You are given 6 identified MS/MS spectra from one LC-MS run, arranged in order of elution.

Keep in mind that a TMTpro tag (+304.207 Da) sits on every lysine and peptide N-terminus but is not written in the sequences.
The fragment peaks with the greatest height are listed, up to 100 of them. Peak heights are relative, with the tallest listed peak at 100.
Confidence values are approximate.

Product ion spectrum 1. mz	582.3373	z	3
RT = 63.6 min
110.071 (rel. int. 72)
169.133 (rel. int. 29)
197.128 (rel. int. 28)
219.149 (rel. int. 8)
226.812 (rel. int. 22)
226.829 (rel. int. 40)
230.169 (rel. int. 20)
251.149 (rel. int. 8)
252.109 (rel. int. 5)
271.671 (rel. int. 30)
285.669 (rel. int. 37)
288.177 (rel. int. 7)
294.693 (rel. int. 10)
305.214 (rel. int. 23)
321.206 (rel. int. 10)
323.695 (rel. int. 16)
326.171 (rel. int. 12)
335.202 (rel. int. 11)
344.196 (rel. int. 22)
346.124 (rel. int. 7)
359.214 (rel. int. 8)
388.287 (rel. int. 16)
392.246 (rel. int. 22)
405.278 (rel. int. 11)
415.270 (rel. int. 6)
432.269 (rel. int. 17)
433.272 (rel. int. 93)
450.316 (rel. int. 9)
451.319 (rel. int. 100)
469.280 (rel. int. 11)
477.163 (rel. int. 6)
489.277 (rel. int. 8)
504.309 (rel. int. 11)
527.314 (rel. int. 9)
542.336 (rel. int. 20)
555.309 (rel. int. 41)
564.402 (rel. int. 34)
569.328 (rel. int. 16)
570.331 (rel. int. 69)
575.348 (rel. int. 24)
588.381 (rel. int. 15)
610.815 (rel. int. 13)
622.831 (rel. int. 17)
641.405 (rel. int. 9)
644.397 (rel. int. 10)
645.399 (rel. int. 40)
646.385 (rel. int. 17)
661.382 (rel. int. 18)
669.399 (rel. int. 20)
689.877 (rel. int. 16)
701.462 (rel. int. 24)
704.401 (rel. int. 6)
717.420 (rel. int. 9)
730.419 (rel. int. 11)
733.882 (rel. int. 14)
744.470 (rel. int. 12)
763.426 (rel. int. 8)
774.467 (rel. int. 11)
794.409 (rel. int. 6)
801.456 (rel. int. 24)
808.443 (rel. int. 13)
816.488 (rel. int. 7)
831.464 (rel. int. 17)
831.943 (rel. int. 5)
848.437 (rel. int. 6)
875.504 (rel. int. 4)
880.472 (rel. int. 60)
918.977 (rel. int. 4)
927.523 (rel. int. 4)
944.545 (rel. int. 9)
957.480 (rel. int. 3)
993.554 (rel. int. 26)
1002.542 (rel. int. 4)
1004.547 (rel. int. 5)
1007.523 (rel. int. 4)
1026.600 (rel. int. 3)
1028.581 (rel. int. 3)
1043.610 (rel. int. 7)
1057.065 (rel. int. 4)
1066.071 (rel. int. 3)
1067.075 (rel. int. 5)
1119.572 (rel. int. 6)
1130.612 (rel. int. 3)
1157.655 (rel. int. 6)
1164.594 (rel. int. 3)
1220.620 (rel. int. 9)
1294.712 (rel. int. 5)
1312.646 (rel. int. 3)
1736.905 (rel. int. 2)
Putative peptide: AQAAANIAQLTVNR, probability 90%
PTMs: only the fixed ones | Intensity explained: 11% | Neutral mass: 1743.990 Da
Assigned peaks:
ion	m/z
whole tag	305.21
y4	489.28
b2	504.31
b3	575.35
b4	646.39
b5	717.42
y6	730.42
y7	801.46
b6	831.46
b7-NH3	927.52
b7	944.55
y9	1028.58

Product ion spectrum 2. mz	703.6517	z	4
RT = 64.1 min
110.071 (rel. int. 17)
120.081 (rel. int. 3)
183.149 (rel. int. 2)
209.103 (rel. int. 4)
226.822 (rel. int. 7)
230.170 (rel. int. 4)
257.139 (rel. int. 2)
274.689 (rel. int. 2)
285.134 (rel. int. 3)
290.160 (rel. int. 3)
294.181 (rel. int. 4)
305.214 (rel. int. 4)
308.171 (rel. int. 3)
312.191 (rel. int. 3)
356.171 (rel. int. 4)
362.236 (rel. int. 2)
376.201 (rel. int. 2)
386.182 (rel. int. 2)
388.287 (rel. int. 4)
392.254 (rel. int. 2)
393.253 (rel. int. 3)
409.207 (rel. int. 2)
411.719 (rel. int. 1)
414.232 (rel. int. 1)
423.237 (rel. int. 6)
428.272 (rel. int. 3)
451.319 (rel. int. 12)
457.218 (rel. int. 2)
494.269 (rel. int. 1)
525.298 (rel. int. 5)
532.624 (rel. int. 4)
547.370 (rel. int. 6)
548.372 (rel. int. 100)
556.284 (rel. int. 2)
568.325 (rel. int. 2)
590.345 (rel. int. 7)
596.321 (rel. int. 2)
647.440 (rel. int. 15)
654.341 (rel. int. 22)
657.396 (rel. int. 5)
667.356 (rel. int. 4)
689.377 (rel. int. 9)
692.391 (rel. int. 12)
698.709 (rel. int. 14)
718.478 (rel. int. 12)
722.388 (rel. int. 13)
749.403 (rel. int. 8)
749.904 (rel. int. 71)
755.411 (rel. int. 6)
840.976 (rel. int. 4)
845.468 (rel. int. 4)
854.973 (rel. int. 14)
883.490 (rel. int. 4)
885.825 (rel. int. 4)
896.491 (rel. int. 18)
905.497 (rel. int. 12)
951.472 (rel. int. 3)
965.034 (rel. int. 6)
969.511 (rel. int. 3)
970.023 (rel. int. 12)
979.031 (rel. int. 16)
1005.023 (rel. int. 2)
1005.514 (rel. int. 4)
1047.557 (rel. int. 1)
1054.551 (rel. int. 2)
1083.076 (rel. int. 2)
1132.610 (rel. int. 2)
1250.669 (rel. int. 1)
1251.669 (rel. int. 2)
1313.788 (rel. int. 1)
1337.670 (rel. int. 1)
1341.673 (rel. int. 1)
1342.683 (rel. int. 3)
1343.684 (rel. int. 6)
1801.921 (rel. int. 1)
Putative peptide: GYEPAEKDPITFHAVPK, probability 99%
PTMs: only the fixed ones | Intensity explained: 79% | Neutral mass: 2810.578 Da
Assigned peaks:
ion	m/z
imm. H	110.07
imm. F	120.08
internal HA	209.10
internal FH-CO	257.14
y2^2	274.69
internal FH	285.13
internal PIT-H2O	294.18
whole tag	305.21
internal HAV	308.17
internal PIT	312.19
internal FHA	356.17
b1	362.24
internal TFH	386.18
y5^2	428.27
y1	451.32
internal TFHA	457.22
b2	525.30
y2	548.37
internal PITFH	596.32
y3	647.44
b3	654.34
y9^2	657.40
internal PITFHA	667.36
b7^2	692.39
b13^3	698.71
y4	718.48
b14^3	722.39
b8^2	749.90
b15^3	755.41
internal PAEKD	845.47
b10^2	854.97
b11-H2O^2	896.49
b11^2	905.50
b6	951.47
b12-H2O^2	970.02
b12^2	979.03
b13^2	1047.56
b14^2	1083.08
b15^2	1132.61
y9	1313.79

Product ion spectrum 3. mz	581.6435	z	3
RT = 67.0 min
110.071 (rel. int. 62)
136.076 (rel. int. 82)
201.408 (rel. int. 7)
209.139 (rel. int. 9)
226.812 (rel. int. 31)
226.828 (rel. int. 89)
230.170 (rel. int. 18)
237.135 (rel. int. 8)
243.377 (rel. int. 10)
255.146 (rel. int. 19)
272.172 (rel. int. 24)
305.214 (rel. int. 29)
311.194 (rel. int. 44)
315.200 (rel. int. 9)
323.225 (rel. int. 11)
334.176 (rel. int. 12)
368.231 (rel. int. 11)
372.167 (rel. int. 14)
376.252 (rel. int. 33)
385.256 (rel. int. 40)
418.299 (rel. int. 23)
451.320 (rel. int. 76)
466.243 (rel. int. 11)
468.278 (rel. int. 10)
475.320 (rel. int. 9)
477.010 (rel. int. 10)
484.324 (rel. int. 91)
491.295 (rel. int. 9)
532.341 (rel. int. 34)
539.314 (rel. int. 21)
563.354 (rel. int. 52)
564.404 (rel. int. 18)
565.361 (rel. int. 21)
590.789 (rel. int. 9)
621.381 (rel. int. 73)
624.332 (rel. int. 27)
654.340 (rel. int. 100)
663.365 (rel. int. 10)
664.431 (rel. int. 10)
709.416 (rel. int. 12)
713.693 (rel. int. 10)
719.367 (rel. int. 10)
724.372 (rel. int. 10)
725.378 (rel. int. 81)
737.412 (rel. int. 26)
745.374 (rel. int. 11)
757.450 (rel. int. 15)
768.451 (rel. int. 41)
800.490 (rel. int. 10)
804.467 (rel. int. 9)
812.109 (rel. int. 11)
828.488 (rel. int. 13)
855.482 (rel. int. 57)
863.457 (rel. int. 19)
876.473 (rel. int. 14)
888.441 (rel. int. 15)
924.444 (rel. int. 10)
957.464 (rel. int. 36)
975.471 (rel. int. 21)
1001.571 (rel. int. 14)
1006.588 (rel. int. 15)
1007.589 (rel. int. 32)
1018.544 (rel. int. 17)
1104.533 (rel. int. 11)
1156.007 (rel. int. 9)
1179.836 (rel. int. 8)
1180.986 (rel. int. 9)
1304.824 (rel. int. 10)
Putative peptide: AYDAYSFHVLPR, probability 99%
PTMs: only the fixed ones | Intensity explained: 54% | Neutral mass: 1741.909 Da
Assigned peaks:
ion	m/z
imm. H	110.07
imm. Y	136.08
internal HV-CO	209.14
internal HV	237.14
y2-NH3	255.15
y2	272.17
whole tag	305.21
y5^2	311.19
y3-NH3	368.23
internal SFH	372.17
b1	376.25
y3	385.26
y4	484.32
b2	539.31
y5	621.38
b3	654.34
b4	725.38
y6	768.45
y7	855.48
b5	888.44
b6-H2O	957.46
b6	975.47
y8	1018.54
b7-H2O	1104.53

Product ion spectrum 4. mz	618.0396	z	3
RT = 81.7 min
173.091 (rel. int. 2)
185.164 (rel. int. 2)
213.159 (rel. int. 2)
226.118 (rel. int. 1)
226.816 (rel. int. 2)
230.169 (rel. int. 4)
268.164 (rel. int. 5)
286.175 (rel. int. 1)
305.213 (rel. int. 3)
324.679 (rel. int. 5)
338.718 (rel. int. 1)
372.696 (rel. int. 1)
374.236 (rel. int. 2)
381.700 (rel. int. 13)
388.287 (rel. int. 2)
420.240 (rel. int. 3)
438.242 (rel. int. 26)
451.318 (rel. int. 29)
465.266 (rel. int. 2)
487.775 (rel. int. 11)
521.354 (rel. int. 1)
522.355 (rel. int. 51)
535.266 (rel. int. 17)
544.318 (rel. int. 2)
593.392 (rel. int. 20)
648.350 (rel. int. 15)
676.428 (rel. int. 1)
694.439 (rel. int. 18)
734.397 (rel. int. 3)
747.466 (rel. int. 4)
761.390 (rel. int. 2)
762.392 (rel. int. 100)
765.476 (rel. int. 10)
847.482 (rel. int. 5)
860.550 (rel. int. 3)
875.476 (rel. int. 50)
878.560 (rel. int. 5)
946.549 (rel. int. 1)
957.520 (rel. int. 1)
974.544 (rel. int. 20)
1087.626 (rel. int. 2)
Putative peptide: DDLNLVLATAAK, probability 99%
PTMs: only the fixed ones | Intensity explained: 84% | Neutral mass: 1851.097 Da
Assigned peaks:
ion	m/z
internal AT	173.09
internal LV-CO	185.16
internal LV	213.16
internal LAT-H2O	268.16
internal LAT	286.18
whole tag	305.21
y4-H2O^2	338.72
y5-H2O^2	374.24
b1	420.24
y1	451.32
y2	522.36
b2	535.27
y3	593.39
b3	648.35
y4-H2O	676.43
y4	694.44
a4	734.40
y5-H2O	747.47
b4	762.39
y5	765.48
a5	847.48
y6-H2O	860.55
b5	875.48
y6	878.56
a6	946.55
b6-NH3	957.52
b6	974.54
b7	1087.63

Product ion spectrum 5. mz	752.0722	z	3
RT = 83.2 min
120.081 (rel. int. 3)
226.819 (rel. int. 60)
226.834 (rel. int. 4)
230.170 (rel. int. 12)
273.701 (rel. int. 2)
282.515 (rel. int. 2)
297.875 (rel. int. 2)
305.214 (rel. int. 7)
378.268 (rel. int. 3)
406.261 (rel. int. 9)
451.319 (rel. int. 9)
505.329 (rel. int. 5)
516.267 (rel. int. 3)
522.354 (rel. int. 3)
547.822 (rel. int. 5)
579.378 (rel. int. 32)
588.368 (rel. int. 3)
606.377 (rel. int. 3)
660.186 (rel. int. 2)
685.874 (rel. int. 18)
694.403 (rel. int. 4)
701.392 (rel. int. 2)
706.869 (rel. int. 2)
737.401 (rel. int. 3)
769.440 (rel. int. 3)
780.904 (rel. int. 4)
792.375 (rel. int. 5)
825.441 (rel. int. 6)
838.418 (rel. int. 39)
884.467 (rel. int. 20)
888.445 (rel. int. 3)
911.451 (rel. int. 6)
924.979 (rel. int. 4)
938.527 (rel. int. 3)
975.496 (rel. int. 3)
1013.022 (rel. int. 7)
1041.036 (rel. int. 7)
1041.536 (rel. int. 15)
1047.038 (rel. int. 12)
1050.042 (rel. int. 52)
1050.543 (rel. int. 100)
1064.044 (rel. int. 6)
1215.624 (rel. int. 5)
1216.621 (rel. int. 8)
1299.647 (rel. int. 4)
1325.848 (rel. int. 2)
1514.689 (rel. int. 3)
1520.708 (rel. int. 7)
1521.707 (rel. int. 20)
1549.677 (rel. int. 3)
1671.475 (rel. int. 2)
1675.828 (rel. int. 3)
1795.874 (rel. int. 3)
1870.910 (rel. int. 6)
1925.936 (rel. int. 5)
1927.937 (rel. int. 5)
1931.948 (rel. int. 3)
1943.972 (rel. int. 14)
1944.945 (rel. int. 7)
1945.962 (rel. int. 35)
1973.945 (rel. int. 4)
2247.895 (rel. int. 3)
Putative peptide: TVTYDFERLMDGAK, probability 99%
PTMs: only the fixed ones | Intensity explained: 30% | Neutral mass: 2253.195 Da
Assigned peaks:
ion	m/z
imm. F	120.08
whole tag	305.21
a1	378.27
b1	406.26
y1	451.32
b2	505.33
y2	522.35
y7^2	547.82
y3	579.38
b3-H2O	588.37
b3	606.38
y9^2	685.87
y4	694.40
b9-NH3^2	706.87
b4	769.44
b10^2	780.90
y5	825.44
b11^2	838.42
b5	884.47
y13^2	924.98
y6	938.53
b8-NH3	1299.65
b11	1675.83

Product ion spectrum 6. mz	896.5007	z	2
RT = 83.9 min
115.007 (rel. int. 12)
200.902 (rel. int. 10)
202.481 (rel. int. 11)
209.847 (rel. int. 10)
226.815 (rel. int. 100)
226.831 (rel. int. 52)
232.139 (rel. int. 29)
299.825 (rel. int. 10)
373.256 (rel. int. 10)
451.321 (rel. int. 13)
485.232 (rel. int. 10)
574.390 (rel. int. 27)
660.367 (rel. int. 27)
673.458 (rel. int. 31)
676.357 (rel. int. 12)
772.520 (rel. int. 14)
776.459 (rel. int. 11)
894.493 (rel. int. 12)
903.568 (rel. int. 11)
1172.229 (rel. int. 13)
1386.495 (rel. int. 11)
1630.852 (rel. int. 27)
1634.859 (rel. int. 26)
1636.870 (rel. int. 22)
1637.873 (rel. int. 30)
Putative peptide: GVLVVMNDTVLDGR, probability 90%
PTMs: only the fixed ones | Intensity explained: 26% | Neutral mass: 1790.987 Da
Assigned peaks:
ion	m/z
y2	232.14
b3	574.39
y6	660.37
b4	673.46
b5	772.52
b6	903.57

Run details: Proteolysis: trypsin. Instrument used: Orbitrap Fusion Lumos.